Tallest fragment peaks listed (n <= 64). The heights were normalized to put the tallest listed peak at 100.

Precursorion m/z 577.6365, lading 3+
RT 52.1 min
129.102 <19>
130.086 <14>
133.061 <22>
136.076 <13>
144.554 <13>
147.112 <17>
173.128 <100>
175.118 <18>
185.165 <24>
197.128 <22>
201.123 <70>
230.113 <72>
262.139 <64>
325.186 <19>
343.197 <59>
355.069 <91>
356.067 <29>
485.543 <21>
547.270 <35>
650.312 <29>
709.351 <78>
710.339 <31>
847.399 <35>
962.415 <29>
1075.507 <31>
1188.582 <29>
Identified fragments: y1 +K at 147.112 | y2 +D at 262.139 | y5 +GLD at 547.270 | y6 +Y at 710.339 | y7 +H at 847.399 | y8 +D at 962.415 | y9 +I at 1075.507 | y10 +L at 1188.582 | y12++ +TQ at 709.351 | b2 +LS at 201.123 | y1-H2O at 129.102 | y1-NH3 at 130.086 | y11-NH3++ at 650.312 | a2 at 173.128 | int TQ at 230.113 | int LTQ-H2O at 325.186 | int LTQ at 343.197 | imm Y at 136.076
Proposed sequence: LSLTQLIDHYGLDDK
Posterior probability: 0.99
Elemental formula: C77H123N19O26 | Monoisotopic mass: 1729.8887 Da | Precursor mass error: -0.6 ppm | Explained intensity: 76% | Cleavages seen: 10 of 14 | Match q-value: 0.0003 | Precursor neutral mass: 1729.888 Da

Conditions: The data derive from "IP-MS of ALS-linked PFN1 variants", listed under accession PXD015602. The sample under study is from Homo sapiens. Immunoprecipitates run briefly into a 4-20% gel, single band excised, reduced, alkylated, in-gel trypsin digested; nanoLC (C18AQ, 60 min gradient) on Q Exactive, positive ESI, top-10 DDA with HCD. Enzyme used for proteolysis: trypsin. Spectra were recorded on Q Exactive using HCD fragmentation.